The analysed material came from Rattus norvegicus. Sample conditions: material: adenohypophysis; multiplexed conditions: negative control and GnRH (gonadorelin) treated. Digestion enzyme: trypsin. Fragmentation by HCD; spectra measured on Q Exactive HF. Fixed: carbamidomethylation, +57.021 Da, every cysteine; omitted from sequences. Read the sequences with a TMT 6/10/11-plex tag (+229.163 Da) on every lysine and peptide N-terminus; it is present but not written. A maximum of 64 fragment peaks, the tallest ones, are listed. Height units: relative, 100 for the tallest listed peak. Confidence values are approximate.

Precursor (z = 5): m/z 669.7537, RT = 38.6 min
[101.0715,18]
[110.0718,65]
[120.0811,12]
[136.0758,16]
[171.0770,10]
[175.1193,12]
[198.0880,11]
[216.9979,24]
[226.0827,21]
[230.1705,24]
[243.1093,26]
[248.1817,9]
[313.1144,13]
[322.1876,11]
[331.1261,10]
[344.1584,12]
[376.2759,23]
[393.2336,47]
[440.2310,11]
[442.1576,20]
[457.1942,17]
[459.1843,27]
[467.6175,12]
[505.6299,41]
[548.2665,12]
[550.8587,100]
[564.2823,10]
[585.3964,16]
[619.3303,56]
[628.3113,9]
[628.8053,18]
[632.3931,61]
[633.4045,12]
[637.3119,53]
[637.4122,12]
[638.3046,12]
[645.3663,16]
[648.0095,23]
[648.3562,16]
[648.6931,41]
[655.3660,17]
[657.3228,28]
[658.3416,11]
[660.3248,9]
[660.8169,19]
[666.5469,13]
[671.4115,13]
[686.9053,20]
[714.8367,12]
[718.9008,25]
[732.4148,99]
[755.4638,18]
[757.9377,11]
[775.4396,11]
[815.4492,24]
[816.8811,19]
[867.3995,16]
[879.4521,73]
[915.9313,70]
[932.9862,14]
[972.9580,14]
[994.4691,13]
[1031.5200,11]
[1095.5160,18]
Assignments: 175.1193 y1, 322.1876 y2, 657.3228 y8^2+, 714.8367 y9^2+, 816.8811 y11^2+, 867.3995 y12^2+, 915.9313 y13^2+, 972.9580 y14^2+, 550.8587 b6^2+, 632.3931 b7^2+, 467.6175 b8^3+, 757.9377 b9^2+, 505.6299 b9^3+, 110.0718 immonium H, 120.0811 immonium F, 136.0758 immonium Y, 230.1705 whole tag
Rank 1: KLTALDYHNPTGFN(deam)CKDETEFR
Match confidence: leaning
Runners-up: nothing close